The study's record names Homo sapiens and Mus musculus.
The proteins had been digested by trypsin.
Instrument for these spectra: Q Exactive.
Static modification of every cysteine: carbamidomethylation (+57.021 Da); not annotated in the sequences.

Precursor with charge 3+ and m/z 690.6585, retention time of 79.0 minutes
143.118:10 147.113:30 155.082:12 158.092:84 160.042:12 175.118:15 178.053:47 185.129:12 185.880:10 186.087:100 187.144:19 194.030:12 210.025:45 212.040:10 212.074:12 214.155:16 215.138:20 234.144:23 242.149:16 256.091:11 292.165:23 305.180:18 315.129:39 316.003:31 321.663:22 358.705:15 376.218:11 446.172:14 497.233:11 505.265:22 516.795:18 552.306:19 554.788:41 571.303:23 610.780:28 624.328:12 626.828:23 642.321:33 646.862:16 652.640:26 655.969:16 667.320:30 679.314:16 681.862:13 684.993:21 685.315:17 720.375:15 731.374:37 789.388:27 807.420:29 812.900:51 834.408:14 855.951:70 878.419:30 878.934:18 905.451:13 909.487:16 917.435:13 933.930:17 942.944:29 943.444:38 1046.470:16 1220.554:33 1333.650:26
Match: NAEMYKLSSEQFHEAASK
Reliability: 99%
Alternatives: none
Precursor error: +0.6 ppm | Share of listed intensity explained: 51% | Bond coverage: 15 of 17 | Taxon: Homo sapiens | Neutral mass: 2068.954 Da | Residues the ladder does not order: S8-E10
Ions assigned:
mz,ion
147.113,y1+
158.092,a2+
186.087,b2+
234.144,y2+
292.165,int YK
305.180,y3+
315.129,b3+
321.663,y6++
376.218,y4+
446.172,b4+
505.265,y5+
610.780,y11++
642.321,y6+
652.640,y17+++
667.320,y12++
731.374,y13++
789.388,y7+
812.900,y14++
878.419,y15++
917.435,y8+
933.930,y16-H2O++
942.944,y16++
943.444,y16++ M+1
1220.554,y11+
1333.650,y12+